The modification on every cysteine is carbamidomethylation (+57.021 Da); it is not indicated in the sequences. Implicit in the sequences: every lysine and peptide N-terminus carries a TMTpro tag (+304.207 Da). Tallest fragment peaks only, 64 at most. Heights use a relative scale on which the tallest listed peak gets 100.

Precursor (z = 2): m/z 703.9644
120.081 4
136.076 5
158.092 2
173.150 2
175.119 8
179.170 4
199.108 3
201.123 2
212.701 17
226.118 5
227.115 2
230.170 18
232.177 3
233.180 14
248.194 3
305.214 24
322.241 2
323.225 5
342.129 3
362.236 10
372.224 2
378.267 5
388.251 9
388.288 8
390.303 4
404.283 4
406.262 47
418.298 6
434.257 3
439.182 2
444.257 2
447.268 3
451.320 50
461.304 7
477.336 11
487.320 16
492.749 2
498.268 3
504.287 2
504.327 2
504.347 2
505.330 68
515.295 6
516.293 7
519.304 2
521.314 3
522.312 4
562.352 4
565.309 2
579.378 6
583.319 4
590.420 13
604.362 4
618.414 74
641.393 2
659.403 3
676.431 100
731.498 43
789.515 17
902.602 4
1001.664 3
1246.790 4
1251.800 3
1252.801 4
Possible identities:
  TVILPQK (80%)
  TVLIPQK (20%)
Peak annotations (top candidate): PQ internal (226.118), tag ion (305.214), a1 (378.267), b1 (406.262), y1 (451.320), a2 (477.336), b2-H2O (487.320), b2 (505.330), y2-NH3 (562.352), y2 (579.378), a3 (590.420), b3 (618.414), y3-NH3 (659.403), y3 (676.431), b4 (731.498), y4 (789.515), y5 (902.602), y6 (1001.664)

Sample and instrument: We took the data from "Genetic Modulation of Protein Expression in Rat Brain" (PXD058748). Biological source: Rattus norvegicus. Experimental condition: material: whole brain. The sample was digested using trypsin. These are HCD spectra acquired on Orbitrap Fusion.